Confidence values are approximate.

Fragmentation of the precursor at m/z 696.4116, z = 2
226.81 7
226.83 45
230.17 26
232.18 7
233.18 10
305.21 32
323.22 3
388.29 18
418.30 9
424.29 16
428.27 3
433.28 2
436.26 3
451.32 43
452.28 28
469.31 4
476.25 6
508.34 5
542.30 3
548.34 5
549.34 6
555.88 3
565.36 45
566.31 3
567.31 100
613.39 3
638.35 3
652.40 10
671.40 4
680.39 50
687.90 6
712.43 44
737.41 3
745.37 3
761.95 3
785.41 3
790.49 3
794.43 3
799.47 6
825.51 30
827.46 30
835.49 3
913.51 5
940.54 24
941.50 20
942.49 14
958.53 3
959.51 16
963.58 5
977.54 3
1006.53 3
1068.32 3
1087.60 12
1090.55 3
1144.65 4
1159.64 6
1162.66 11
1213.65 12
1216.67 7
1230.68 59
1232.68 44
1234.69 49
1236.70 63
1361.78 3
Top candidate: [TMTpro]-FS[Formyl]IGFGK[TMTpro]
Confidence in the match: 0.45
Competing matches: [TMTpro]-FS[Formyl]LGFGK[TMTpro] 0.45
The I/L forms fit the peaks equally well.
Observed mass: 1390.809 Da
Peaks accounted for, assuming the first: 305.21 is whole tag; 424.29 is a1; 451.32 is y1; 452.28 is b1; 508.34 is y2; 567.31 is b2; 652.40 is a3; 680.39 is b3; 687.90 is precursor-NH3(2+); 712.43 is y4; 737.41 is b4; 825.51 is y5; 913.51 is a6; 940.54 is y6; 941.50 is b6

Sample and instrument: enzyme=trypsin. Instrument: Orbitrap Fusion Lumos.